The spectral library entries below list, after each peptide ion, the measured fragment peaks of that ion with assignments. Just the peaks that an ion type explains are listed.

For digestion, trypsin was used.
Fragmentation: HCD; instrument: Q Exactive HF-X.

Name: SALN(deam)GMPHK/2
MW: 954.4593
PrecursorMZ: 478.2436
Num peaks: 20
104.0546 74 imm M
110.0730 105 imm H
129.1039 387 y1-18
130.0879 118 y1-17
131.0832 672 a2
147.1146 214 y1
157.1357 259 internal AL-28
159.0784 511 b2
185.1308 120 internal AL
235.1221 130 internal PH
244.1688 128 a3
342.6637 68 y6^2+
363.2193 80 y3-18
381.2288 450 y3
399.2071 218 y7^2+
469.2424 93 precursor-18^2+
569.2923 209 y5
667.2953 61 y6-17
684.3214 999 y6
797.4074 358 y7
Probability: 99%

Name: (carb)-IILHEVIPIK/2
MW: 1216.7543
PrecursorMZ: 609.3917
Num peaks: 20
110.0729 224 imm H
129.1040 692 a1
130.0880 448 y1-17
147.1147 907 y1
157.0991 478 b1
260.2000 350 y2
270.1845 634 b2
357.2537 999 y3
418.2599 402 y7^2+
474.8031 331 y8^2+
479.2668 317 internal LHEV
520.3292 123 b4
531.3475 230 y9^2+
600.8802 116 precursor-17^2+
649.3718 242 b5
698.4548 262 y6
748.4462 544 b6
835.5145 575 y7
861.5313 570 b7
948.5991 349 y8
Probability: 85%